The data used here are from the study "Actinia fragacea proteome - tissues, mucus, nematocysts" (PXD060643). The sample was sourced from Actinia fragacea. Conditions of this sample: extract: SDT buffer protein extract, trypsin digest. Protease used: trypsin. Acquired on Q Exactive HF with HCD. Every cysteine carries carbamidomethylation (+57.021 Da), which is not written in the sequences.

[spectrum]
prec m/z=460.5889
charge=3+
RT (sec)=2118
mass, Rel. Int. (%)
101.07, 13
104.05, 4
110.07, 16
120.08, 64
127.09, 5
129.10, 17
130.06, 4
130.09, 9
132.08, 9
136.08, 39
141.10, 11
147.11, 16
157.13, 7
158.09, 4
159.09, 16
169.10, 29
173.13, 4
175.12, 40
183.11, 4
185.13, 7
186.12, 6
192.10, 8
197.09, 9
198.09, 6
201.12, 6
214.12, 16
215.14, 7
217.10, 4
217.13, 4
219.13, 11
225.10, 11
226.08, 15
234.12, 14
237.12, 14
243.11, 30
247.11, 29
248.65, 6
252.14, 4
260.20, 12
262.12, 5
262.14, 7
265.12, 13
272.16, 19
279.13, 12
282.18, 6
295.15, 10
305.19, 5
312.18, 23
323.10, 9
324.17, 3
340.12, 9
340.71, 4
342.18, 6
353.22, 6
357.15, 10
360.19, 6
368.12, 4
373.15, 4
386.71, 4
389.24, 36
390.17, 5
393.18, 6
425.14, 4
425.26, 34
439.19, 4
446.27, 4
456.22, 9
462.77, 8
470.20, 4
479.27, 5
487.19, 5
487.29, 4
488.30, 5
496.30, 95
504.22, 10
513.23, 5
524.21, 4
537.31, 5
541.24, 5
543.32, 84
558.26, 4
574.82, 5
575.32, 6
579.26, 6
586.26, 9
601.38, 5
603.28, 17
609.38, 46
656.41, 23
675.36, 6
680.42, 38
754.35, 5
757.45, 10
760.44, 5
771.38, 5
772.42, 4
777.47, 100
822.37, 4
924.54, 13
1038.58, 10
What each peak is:
- y1+, 175.12
- y2+, 312.18
- y3+, 425.26
- y4+, 496.30
- y4++, 248.65
- y5+, 609.38
- y5++, 305.19
- y6+, 680.42
- y6++, 340.71
- y7+, 777.47
- y7++, 389.24
- y8+, 924.54
- y8++, 462.77
- y9+, 1038.58
- b2+, 214.12
- b3+, 342.18
- b4+, 456.22
- b5+, 603.28
- b7+, 771.38
- y1-NH3+, 158.09
- y2-NH3+, 295.15
- y4-NH3+, 479.27
- y7-NH3+, 760.44
- b2-NH3+, 197.09
- b3-H2O+, 324.17
- b4-NH3+, 439.19
- b5-NH3+, 586.26
- b7-NH3+, 754.35
- a2+, 186.12
- int. PA-CO, 141.10
- int. AI-CO, 157.13
- int. PA, 169.10
- int. AI, 185.13
- int. NF-CO, 234.12
- int. NQ, 243.11
- int. NF, 262.12
- int. PAI, 282.18
- int. PAIA, 353.22
- int. NQN, 357.15
- int. QNF, 390.17
- int. NQNF, 504.22
- Q immonium, 101.07
- H immonium, 110.07
- F immonium, 120.08
Top hit: VNQNFPAIAIHR
Assignment confidence: firm, 99%
Competing matches: none found
Monoisotopic mass: 1378.7470 Da
Bond coverage: 10 of 11
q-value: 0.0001
Protein match: RNA helicase (LOC116303995, A0A6P8IRB1)
Location: 310-321
Neutral mass: 1378.745 Da
Residues whose order the peaks leave open: V1-N2